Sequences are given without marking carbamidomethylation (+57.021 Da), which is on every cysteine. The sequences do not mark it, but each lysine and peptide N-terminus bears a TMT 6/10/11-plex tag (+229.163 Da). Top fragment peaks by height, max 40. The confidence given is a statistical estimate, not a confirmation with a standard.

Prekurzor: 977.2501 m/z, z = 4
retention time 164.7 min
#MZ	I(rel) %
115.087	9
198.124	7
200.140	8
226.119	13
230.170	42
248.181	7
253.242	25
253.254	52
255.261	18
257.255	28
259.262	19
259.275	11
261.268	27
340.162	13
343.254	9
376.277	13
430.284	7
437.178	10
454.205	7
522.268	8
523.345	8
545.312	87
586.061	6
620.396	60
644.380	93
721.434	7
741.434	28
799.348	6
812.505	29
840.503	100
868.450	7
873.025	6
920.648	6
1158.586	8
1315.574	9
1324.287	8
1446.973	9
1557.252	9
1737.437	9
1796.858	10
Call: LSDVPVPQNNIFNEDEEDNKENWTPFK
Chance of being right: 90%
Not ruled out: none
Mods: only the fixed ones
Elemental formula: C166[13C]12H268N39[15N]3O56
Calculated monoisotopic mass: 3904.9728 Da
Error: -0.4 ppm
Share of listed intensity explained: 62%
Backbone bonds with an ion: 9 of 26
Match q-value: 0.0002
Protein match: Chromatin assembly factor 1 subunit B (MGAL_10B047251, A0A8B6ESH9)
Position in protein: 208-234
Neutral mass: 3904.971 Da
Ion assignments: 376.277 (y1); 523.345 (y2); 620.396 (y3); 343.254 (b1); 430.284 (b2); 545.312 (b3); 644.380 (b4); 741.434 (b5); 840.503 (b6); 812.505 (a6); 198.124 (int PQ-28); 226.119 (int PQ); 340.162 (int PQN); 454.205 (int PQNN); 230.170 (whole tag)

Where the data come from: Taxon: Mytilus galloprovincialis. Sample details: material: oocytes; multiplexed conditions: seawater control, DMSO 1.5 M, ethylene glycol 1.5 M, each cryoprotectant with flash freezing or monitored slow freezing; fraction: 5. Digestion: trypsin. Instrument: LTQ Orbitrap Elite.